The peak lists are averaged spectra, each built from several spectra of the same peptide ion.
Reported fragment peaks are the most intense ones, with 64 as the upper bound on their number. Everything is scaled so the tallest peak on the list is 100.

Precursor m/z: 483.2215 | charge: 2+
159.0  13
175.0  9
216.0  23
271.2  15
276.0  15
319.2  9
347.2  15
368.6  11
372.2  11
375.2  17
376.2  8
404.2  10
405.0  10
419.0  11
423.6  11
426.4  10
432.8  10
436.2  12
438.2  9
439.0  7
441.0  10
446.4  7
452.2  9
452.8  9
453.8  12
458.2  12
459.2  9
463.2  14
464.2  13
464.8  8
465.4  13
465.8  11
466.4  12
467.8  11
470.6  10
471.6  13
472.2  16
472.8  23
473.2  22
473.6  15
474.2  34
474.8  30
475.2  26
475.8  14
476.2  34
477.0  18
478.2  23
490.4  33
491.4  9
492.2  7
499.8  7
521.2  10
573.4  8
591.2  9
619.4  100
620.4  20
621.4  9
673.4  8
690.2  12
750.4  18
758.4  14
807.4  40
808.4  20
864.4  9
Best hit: TGGMEDVTR
Confidence: very high
Also possible: nothing close
Modifications: none
Matched intensity: 46%
Assignments: 159.0 [b2], 175.0 [y1], 216.0 [b3], 276.0 [y2], 347.2 [b4], 375.2 [y3], 432.8 [y8++], 458.2 [b5-H2O], 474.2 [precursor-H2O++], 476.2 [b5], 490.4 [y4], 491.4 [y4 M+1], 573.4 [b6-H2O], 591.2 [b6], 619.4 [y5], 620.4 [y5 M+1], 690.2 [b7], 750.4 [y6], 807.4 [y7], 808.4 [y7 M+1], 864.4 [y8]

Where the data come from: The sample material stems from Danio rerio. The experiment used CID for fragmentation. Expect fragment mass errors of up to 0.5 m/z.